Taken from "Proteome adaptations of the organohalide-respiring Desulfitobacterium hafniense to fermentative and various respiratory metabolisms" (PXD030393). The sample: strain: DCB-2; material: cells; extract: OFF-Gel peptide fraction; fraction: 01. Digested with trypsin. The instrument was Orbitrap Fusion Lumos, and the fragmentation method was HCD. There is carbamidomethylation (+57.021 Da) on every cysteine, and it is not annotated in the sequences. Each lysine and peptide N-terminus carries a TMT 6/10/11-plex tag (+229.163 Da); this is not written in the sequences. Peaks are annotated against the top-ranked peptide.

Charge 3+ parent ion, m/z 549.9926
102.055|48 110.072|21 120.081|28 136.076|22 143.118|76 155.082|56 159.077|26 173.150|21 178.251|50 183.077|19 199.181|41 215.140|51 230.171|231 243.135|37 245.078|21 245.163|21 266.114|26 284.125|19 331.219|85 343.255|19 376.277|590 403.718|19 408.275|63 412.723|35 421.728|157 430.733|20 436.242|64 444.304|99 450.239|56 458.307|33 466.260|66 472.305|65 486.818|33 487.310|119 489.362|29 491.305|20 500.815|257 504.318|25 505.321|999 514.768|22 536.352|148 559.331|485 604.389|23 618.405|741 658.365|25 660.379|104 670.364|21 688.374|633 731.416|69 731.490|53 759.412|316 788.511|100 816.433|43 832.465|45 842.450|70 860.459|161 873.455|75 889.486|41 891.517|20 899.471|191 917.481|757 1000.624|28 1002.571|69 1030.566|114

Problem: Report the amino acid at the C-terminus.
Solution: Lysine (K)

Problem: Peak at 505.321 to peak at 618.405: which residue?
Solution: A residue mass of 113.084, that of leucine or isoleucine (L/I), matches the observed gap of 113.084.

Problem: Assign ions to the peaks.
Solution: {"y1+": 376.277, "y2+": 505.321, "y3+": 618.405, "y4+": 731.490, "y5+": 788.511, "b1+": 331.219, "b2+": 444.304, "b3+": 559.331, "b4+": 688.374, "b5+": 759.412, "b6+": 860.459, "b7+": 917.481, "b8+": 1030.566, "y2-H2O+": 487.310, "b4-H2O+": 670.364, "b6-H2O+": 842.450, "b7-H2O+": 899.471, "a4+": 660.379, "a5+": 731.416, "a6+": 832.465, "a7+": 889.486, "a8+": 1002.571, "internal TG": 159.077, "internal IE-CO": 215.140, "internal IE": 243.135, "internal DE": 245.078, "immonium E": 102.055, "cleaved tag": 230.171}

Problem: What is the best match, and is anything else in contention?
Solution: TLDEATGIIEK (99%)

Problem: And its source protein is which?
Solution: Nitrite and sulphite reductase 4Fe-4S region (Dhaf_0868, B8FX45), residues 309 to 319.